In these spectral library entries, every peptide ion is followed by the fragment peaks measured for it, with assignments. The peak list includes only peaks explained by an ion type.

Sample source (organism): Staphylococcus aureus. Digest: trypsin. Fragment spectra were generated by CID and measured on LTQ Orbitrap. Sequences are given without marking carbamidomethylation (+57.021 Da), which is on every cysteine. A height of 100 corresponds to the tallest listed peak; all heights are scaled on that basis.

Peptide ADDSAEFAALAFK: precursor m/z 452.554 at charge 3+
275.174 21 y5^2
294.182 21 y2
310.692 18 y6^2
365.219 64 y3
384.227 62 y7^2
442.159 9 b5-H2O
478.303 48 y4
549.340 100 y5
571.199 16 b6-H2O
589.211 61 b6
620.377 43 y6
736.279 40 b7
767.447 16 y7
807.316 29 b8
878.352 30 b9
Confidence in the match: very strong

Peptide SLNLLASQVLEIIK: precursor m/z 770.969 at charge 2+
373.281 18 y3
502.325 77 y4
615.408 19 y5
929.568 40 y8
1000.604 63 y9
1022.596 19 b10-NH3
1039.616 65 b10
1113.689 24 y10
1168.660 23 b11
1281.747 22 b12
1394.827 100 b13
Confidence in the match: very strong

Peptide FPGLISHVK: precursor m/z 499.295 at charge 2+
217.134 8 a2
245.129 7 b2
246.182 3 y2
268.166 3 internal PGL
302.151 4 b3
377.235 10 y7^2
387.240 12 a4
415.235 13 b4
416.756 3 y8-H2O^2
425.762 100 y8^2
470.273 20 y4
490.291 27 parent-H2O^2
528.319 7 b5
583.357 31 y5
696.440 5 y6
734.399 3 b7-H2O
752.410 7 b7
753.463 50 y7
850.516 7 y8
851.480 15 b8
Confidence in the match: very strong

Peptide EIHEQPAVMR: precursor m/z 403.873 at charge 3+
175.119 10 y1
203.119 3 y3^2
287.163 35 y5^2
289.133 2 y2-NH3
306.160 22 y2
310.146 8 b5-H2O^2
319.151 3 b5^2
358.673 34 b6-H2O^2
367.678 3 b6^2
380.194 13 b3
388.202 4 y3-NH3
394.191 100 b7-H2O^2
443.725 14 b8-H2O^2
452.730 3 b8^2
476.266 7 y4
573.318 9 y5
619.284 32 b5-H2O
637.295 6 b5
716.336 2 b6-H2O
787.374 6 b7-H2O
Confidence in the match: very strong